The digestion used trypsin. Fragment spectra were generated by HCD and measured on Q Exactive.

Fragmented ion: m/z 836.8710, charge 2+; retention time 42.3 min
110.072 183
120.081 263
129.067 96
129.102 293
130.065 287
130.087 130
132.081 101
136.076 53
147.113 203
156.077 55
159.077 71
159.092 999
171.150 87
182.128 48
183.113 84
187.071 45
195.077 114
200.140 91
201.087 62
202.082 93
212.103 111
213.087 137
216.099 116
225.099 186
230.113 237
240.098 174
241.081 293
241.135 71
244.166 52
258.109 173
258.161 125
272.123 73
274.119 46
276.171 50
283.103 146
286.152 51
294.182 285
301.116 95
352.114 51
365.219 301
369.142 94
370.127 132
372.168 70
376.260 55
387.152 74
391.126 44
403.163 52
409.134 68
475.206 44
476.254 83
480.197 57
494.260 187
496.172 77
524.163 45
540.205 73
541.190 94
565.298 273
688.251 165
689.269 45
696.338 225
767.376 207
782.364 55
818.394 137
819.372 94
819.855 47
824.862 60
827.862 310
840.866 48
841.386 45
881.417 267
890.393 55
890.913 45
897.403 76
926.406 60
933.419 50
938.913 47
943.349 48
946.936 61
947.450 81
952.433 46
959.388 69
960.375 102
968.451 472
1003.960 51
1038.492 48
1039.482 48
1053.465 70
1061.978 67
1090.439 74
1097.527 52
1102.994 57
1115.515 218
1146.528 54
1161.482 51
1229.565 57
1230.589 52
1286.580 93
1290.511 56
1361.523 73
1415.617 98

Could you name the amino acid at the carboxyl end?
Residue: lysine (K).

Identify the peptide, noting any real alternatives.
QEEGNFSNAMAEAFK
Certainty: very high

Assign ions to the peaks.
968.451 -> y9, 827.862 -> precursor-H2O^2+, 365.219 -> y3, 241.081 -> b2-NH3, 129.102 -> y1-H2O, 294.182 -> y2, 565.298 -> y5, 881.417 -> y8, 120.081 -> immonium F, 230.113 -> a2, 696.338 -> y6, 1115.515 -> y10, 767.376 -> y7, 147.113 -> y1, 494.260 -> y4, 240.098 -> b2-H2O, 258.109 -> b2, 688.251 -> b6-NH3, 283.103 -> internal EGN-H2O, 370.127 -> b3-NH3, 130.087 -> y1-NH3, 960.375 -> b9-NH3, 1415.617 -> y13, 301.116 -> internal EGN, 541.190 -> b5-NH3, 369.142 -> b3-H2O, 1286.580 -> y12, 202.082 -> internal SN, 476.254 -> y4-H2O, 387.152 -> b3, 272.123 -> internal AEA, 540.205 -> b5-H2O, 159.077 -> internal EG-CO, 959.388 -> b9-H2O, 201.087 -> internal AE, 1229.565 -> y11, 1290.511 -> b12-H2O, 403.163 -> internal AMAE, 276.171 -> y2-H2O, 187.071 -> internal EG

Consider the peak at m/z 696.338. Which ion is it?
You are looking at y6 at m/z 696.338, which corresponds to the last 6 residues (MAEAFK), charge 1+.

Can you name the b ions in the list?
b2 and b3.